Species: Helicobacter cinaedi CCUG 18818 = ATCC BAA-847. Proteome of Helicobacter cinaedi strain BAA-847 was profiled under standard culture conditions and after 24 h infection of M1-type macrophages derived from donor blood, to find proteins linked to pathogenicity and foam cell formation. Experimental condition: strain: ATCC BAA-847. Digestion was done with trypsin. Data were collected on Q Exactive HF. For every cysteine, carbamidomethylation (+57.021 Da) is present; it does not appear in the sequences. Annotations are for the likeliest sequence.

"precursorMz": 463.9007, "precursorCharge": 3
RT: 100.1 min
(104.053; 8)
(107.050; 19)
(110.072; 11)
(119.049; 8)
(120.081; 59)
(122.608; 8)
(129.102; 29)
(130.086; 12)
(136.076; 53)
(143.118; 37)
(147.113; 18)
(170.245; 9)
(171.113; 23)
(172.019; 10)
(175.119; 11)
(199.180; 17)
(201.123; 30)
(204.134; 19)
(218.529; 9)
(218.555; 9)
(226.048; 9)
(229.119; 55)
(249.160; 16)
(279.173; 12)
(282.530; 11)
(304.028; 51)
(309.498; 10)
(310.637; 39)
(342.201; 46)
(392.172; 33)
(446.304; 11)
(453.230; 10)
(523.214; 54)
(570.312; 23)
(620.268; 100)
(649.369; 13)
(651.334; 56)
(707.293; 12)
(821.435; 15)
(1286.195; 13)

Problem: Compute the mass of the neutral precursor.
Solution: Taking the proton mass 1.00728 off the m/z and then multiplying by 3 gives 1388.680 Da.

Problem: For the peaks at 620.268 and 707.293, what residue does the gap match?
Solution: Gap of 87.025 observed, consistent with residue mass 87.032 for serine (S).

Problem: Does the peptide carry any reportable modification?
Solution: Modifications to report: none.

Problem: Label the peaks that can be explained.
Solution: 175.12 y1 +R; 392.17 y3 +GC; 523.21 y4 +M; 620.27 y5 +P; 310.64 y5++; 707.29 y6 +S; 229.12 b2 +VE; 342.20 b3 +I; 570.31 b5 +ID; 201.12 a2; 104.05 imm M

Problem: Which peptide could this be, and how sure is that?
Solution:
1. VEIIDISPMGCR (99%)